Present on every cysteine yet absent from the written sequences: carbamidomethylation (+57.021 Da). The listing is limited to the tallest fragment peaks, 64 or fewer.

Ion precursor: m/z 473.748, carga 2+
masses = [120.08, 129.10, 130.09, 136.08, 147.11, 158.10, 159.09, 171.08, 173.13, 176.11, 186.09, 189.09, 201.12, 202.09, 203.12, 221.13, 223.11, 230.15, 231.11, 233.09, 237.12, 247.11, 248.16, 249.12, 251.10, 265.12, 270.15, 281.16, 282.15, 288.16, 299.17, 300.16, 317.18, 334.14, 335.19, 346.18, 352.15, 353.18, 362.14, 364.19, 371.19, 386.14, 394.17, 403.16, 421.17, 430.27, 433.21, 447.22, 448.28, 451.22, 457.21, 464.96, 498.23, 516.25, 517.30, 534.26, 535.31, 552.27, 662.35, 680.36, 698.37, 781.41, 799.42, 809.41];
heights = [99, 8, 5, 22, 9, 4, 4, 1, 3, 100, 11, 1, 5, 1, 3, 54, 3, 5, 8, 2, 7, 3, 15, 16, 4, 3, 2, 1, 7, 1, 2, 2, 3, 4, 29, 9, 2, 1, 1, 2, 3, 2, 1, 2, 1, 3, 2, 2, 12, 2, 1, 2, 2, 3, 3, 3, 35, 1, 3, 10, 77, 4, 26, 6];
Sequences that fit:
- FTYSLSTK 0.99
Modifications: none
Calculated mass: 945.4807 Da
Matched intensity: 74%
Bond coverage: 7 of 7
Protein: Fizzy-related protein homolog (FZR1, Q9UM11)
Peaks accounted for:
- 147.11: y1 +K
- 248.16: y2 +T
- 335.19: y3 +S
- 448.28: y4 +L
- 535.31: y5 +S
- 698.37: y6 +Y
- 799.42: y7 +T
- 249.12: b2 +FT
- 129.10: y1-18
- 130.09: y1-17
- 230.15: y2-18
- 317.18: y3-18
- 430.27: y4-18
- 517.30: y5-18
- 680.36: y6-18
- 781.41: y7-18
- 231.11: b2-18
- 394.17: b3-18
- 221.13: a2
- 171.08: internal ST-18
- 173.13: internal SL-28
- 189.09: internal ST
- 201.12: internal SL
- 223.11: internal YS-28
- 233.09: internal YS-18
- 237.12: internal TY-28
- 247.11: internal TY-18
- 251.10: internal YS
- 265.12: internal TY
- 270.15: internal SLS-18
- 288.16: internal SLS
- 334.14: internal TYS-18
- 346.18: internal YSL-18
- 352.15: internal TYS
- 364.19: internal YSL
- 451.22: internal YSLS
- 120.08: immonium F
- 136.08: immonium Y

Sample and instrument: The sample comes from Homo sapiens. Fragmentation = HCD.